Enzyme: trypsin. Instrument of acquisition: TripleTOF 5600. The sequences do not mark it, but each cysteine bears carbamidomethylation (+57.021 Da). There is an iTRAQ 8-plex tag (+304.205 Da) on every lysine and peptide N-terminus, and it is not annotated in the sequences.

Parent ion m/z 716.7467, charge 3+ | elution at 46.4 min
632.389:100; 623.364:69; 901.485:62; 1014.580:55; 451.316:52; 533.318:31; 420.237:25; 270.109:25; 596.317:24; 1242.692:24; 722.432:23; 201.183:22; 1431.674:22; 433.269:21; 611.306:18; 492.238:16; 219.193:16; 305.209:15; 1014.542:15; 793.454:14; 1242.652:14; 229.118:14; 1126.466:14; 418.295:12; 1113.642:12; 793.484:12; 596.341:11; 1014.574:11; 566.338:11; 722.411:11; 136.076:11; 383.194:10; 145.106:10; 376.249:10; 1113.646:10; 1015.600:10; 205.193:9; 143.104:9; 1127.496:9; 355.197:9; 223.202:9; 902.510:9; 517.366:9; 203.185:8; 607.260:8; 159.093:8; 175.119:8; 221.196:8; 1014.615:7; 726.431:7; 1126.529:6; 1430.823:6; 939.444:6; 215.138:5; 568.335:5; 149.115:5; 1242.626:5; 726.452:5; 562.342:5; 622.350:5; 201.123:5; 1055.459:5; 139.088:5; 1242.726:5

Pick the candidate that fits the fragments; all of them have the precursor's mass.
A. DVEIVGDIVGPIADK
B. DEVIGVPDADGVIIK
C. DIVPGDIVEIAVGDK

Candidate C. The number of matched b and y ions is 3 for A, 3 for B and 12 for C.

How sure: 99%
Fragment matches: 632.389: b3 | 623.364: y3 | 901.485: b6 | 1014.580: b7 | 451.316: y1 | 533.318: b2 | 420.237: b1 | 270.109: internal PGD | 1242.692: b9 | 722.432: y4 | 305.209: intact tag | 229.118: internal DI | 793.484: y5 | 566.338: y2 | 383.194: internal PGDI | 1113.646: b8 | 201.123: internal DI-CO